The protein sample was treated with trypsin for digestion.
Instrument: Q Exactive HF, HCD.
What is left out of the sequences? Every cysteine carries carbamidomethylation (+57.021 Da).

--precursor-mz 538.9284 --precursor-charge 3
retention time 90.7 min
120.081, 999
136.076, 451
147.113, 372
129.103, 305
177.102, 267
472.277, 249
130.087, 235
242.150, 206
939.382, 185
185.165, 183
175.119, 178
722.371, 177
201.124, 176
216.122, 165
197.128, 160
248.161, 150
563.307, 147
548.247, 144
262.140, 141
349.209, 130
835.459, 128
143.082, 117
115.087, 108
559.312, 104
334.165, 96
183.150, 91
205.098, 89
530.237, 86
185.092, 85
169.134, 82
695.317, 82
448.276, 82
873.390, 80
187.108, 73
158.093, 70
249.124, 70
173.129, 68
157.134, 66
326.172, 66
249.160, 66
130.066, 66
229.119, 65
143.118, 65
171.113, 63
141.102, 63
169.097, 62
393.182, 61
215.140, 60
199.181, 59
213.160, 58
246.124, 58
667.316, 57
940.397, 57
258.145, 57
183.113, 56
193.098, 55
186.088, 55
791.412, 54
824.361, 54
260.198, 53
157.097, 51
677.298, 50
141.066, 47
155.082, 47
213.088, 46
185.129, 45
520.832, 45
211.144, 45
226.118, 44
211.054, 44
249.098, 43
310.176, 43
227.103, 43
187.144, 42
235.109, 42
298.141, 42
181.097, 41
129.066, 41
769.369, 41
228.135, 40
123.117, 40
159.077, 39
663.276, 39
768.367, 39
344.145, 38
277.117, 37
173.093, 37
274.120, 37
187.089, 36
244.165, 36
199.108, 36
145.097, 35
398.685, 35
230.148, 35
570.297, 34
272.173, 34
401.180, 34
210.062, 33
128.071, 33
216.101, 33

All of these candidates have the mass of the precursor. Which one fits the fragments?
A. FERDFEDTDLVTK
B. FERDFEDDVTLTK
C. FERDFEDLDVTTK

The answer is C. Matched ions (b and y): 8 for A, 8 for B and 11 for C.

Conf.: 0.99
Matched peaks:
- 147.11: y(1)
- 248.16: y(2)
- 349.21: y(3)
- 448.28: y(4)
- 563.31: y(5)
- 791.41: y(7)
- 277.12: b(2)
- 548.25: b(4)
- 695.32: b(5)
- 824.36: b(6)
- 939.38: b(7)
- 129.10: y(1)-H2O
- 130.09: y(1)-NH3
- 230.15: y(2)-H2O
- 530.24: b(4)-H2O
- 677.30: b(5)-H2O
- 249.12: a(2)
- 667.32: a(5)
- 344.15: int(DLD)
- 401.18: int(ERD)
- 120.08: imm(F)